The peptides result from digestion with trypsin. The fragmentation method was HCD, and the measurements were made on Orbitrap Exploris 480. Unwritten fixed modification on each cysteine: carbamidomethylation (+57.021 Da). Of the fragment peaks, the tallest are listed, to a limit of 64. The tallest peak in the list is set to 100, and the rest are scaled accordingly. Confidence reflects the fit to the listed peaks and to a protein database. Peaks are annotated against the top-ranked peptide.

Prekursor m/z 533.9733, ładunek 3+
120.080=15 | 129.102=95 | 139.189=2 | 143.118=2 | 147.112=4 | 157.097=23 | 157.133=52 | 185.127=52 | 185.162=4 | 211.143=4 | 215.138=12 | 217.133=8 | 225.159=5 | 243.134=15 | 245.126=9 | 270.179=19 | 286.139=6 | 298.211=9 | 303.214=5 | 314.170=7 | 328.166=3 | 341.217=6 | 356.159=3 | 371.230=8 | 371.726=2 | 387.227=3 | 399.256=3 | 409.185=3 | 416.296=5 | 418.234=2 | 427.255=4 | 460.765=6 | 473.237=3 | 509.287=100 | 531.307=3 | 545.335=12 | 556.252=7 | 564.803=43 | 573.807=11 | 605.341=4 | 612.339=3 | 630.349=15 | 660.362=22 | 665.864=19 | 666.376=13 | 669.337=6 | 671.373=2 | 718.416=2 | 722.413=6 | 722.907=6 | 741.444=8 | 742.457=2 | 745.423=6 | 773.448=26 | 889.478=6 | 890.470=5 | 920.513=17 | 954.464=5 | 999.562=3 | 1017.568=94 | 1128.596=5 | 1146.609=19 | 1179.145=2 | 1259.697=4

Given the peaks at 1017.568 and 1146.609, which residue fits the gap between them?
They sit 129.041 apart, and that matches glutamate (E) (residue mass 129.043).

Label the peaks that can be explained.
147.112 (y1) | 303.214 (y2) | 416.296 (y3) | 545.335 (y4) | 660.362 (y5) | 773.448 (y6) | 387.227 (y6++) | 920.513 (y7) | 460.765 (y7++) | 1017.568 (y8) | 509.287 (y8++) | 1146.609 (y9) | 573.807 (y9++) | 1259.697 (y10) | 630.349 (y10++) | 665.864 (y11++) | 722.413 (y12++) | 157.097 (b2) | 270.179 (b3) | 341.217 (b4) | 999.562 (y8-H2O) | 1128.596 (y9-H2O) | 564.803 (y9-H2O++) | 129.102 (a2) | 157.133 (IA-CO internal) | 185.127 (IA internal) | 215.138 (IE-CO internal) | 217.133 (PF-CO internal) | 243.134 (IE internal) | 245.126 (PF internal) | 298.211 (IAI internal) | 314.170 (AIE internal) | 427.255 (IAIE internal) | 473.237 (PFLD internal) | 120.080 (Imm-F)

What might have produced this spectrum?
GVIAIEPFLDEIRK
P(correct): 99%

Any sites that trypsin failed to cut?
Cleavage was missed after R13, for a total of 1.

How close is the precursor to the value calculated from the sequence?
Taking 533.9750 as the calculated m/z, the error equals -3.2 ppm.

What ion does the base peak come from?
The ion observed at m/z 509.287 is y8++. It represents the last 8 residues (PFLDEIRK), charge 2+.

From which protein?
RNA-directed RNA polymerase (rrf-1, G5ECM1), residues 683 to 696.